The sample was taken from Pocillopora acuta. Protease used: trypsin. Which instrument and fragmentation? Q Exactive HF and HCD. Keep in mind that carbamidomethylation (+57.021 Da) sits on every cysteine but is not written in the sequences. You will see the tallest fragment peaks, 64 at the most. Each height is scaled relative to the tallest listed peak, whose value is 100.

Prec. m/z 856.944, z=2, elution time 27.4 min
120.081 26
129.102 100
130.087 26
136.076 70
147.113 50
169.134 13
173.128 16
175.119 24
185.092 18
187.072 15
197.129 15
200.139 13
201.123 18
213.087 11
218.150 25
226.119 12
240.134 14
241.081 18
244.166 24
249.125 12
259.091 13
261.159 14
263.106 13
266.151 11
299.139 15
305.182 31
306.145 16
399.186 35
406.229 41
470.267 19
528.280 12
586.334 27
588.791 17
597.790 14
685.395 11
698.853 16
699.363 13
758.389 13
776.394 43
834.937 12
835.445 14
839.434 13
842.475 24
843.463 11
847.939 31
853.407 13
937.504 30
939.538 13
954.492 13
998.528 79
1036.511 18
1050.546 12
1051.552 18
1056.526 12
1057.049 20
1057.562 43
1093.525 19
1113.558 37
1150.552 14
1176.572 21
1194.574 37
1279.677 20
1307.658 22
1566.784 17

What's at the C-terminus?
Lysine (K)

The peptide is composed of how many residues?
Its length is 15 residues.

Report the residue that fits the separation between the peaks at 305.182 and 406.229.
The gap comes to 101.047. The residue that fits is threonine (T), residue mass 101.048.

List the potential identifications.
  LREEFTPYGTITSAK - 0.99

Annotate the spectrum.
120.081 imm F; 129.102 y1-H2O; 130.087 y1-NH3; 136.076 imm Y; 147.113 y1; 200.139 y2-H2O; 201.123 y2-NH3; 218.150 y2; 305.182 y3; 406.229 y4; 528.280 b4; 588.791 b10-H2O^2; 597.790 b10^2; 758.389 b6-H2O; 776.394 b6; 847.939 prec-H2O^2; 937.504 y9; 1036.511 b8; 1093.525 b9; 1176.572 b10-H2O; 1194.574 b10; 1307.658 b11; 1566.784 b14

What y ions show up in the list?
y1, y2, y3, y4 and y9.